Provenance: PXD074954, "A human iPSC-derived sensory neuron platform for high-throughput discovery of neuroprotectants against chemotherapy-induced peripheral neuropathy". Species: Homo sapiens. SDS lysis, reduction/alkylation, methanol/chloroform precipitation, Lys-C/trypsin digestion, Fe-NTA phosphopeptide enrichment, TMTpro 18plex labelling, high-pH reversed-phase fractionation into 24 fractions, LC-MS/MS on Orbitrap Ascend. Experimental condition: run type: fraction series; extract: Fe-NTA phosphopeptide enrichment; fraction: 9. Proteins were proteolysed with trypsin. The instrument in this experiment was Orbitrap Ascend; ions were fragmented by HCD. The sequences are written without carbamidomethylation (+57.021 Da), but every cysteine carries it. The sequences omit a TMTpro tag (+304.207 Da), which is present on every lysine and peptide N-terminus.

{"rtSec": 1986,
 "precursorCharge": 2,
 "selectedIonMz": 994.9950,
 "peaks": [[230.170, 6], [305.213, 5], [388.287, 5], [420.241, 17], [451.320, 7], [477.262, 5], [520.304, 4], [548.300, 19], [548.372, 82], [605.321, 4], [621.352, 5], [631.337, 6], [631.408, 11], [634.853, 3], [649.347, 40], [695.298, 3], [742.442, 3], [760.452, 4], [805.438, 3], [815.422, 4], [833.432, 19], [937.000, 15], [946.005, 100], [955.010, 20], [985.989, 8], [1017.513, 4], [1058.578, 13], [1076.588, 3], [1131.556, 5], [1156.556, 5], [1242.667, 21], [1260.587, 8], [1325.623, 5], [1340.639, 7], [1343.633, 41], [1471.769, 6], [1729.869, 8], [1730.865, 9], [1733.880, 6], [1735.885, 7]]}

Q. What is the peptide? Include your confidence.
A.
* DGATPSPSNET[+79.9663]PK 0.99

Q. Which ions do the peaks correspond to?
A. 305.213 = intact tag, 420.241 = b1, 451.320 = y1, 477.262 = b2, 520.304 = a3, 548.300 = b3, 548.372 = y2, 621.352 = a4, 631.337 = b4-H2O, 631.408 = y3-H3PO4, 649.347 = b4, 760.452 = y4-H3PO4, 805.438 = a6, 815.422 = b6-H2O, 833.432 = b6, 946.005 = p-H3PO4++, 985.989 = p-H2O++, 1017.513 = b8, 1058.578 = y7-H3PO4, 1131.556 = b9, 1156.556 = y7, 1242.667 = y9-H3PO4, 1340.639 = y9, 1343.633 = b11-H3PO4, 1471.769 = y12-H3PO4